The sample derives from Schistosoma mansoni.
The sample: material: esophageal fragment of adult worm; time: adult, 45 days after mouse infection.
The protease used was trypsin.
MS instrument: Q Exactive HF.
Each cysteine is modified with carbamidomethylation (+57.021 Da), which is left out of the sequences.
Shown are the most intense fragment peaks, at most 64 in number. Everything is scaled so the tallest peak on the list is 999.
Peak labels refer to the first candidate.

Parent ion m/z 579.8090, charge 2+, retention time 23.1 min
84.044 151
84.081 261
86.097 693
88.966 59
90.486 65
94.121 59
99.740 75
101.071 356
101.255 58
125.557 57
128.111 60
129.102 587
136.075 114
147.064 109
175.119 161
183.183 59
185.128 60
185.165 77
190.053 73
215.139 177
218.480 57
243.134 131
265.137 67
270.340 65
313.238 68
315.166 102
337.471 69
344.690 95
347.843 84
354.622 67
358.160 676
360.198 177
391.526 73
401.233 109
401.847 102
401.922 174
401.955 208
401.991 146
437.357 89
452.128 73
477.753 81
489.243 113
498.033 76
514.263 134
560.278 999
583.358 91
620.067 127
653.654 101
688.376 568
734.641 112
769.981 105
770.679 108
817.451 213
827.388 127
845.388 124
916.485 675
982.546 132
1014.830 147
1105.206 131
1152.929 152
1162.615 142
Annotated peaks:
mz,ion
175.119,y1 +R
360.198,y3 +NA
489.243,y4 +E
560.278,y5 +A
688.376,y6 +K
344.690,y6++
401.233,y7++ +L
916.485,y8 +D
243.134,b2 +LE
358.160,b3 +D
514.263,y9-H2O++
215.139,a2
84.044,immonium E-H2O
84.081,immonium K-NH3
86.097,immonium L/I
Rank 1: LEDLKAENAR [confident]
PTMs: none
Calculated monoisotopic mass: 1157.6041 Da
Mass error: -0.5 ppm
Cleavages seen: 7 of 9
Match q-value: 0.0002
Protein: Leucine-rich repeat flightless-interacting protein 2 (A0A5K4F4D7)
Location: 413-422
Order taken from the database: L1-E2, N8-A9